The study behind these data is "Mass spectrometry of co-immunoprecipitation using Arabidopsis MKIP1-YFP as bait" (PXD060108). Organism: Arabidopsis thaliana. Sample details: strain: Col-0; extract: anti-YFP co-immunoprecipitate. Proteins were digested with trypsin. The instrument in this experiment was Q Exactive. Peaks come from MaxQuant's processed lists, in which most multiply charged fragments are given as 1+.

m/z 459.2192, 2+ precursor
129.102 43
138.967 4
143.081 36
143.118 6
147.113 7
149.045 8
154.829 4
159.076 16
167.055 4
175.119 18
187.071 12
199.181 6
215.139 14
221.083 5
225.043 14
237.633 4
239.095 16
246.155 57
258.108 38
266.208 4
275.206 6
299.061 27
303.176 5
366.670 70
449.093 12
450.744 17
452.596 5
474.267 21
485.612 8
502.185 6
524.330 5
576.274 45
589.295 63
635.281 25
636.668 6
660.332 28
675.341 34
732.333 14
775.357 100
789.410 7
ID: AADADLDAR
Conf.: near certain
Competing matches: none close
Mods: none
Molecular formula: C36H60N12O16
Monoisotopic mass: 916.4250 Da
Precursor error: -1.3 ppm
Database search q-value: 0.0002
Measured neutral mass: 916.424 Da
Order not fixed by the main ion series: L6-D7
Peak labels: b2 at 143.081, int. AD-CO at 159.076, y1 at 175.119, int. AD at 187.071, y2 at 246.155, b3 at 258.108, y4 at 474.267, y5 at 589.295, y6 at 660.332, y7 at 775.357